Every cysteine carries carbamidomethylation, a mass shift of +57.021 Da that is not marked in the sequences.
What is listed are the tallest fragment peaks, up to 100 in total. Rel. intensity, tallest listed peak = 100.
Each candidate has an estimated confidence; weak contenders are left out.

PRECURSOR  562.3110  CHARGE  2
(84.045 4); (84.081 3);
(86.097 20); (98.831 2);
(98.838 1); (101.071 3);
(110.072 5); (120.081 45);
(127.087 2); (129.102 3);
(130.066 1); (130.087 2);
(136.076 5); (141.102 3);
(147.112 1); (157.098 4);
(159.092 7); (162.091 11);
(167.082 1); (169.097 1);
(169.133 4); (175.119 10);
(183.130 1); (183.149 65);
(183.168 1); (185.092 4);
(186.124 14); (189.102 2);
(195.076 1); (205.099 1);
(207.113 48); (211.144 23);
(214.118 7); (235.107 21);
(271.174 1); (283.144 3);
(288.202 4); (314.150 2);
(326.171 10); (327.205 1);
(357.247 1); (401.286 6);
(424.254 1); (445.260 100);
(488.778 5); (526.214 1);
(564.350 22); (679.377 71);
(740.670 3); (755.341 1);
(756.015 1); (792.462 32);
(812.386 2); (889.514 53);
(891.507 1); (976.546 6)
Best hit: FSPIDYLLR - near certain, 99%
Modified residues: none
Formula: C54H82N12O14
Theoretical neutral mass: 1122.6073 Da
Precursor error: +0.1 ppm
Share of listed intensity explained: 85%
Residues whose order the peaks leave open: none
Fragment annotation:
175.119 y1
288.202 y2
401.286 y3
564.350 y4
679.377 y5
792.462 y6
889.514 y7
445.260 y7++
976.546 y8
488.778 y8++
235.107 b2
271.174 y2-NH3
314.150 b3-H2O
207.113 a2
157.098 int(SP-CO)
167.082 int(SP-H2O)
183.149 int(PI-CO)
185.092 int(SP)
211.144 int(PI)
326.171 int(PID)
86.097 Imm-L/I
120.081 Imm-F
136.076 Imm-Y

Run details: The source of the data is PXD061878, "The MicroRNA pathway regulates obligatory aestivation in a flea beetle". Organism: Psylliodes chrysocephalus. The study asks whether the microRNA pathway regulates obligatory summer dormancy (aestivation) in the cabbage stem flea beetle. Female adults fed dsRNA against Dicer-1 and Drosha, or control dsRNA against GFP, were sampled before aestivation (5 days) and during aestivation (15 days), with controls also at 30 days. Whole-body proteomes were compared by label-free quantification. Sample details: material: whole body, adult females (pool of 4). The protease here was trypsin. These are HCD spectra acquired on Q Exactive.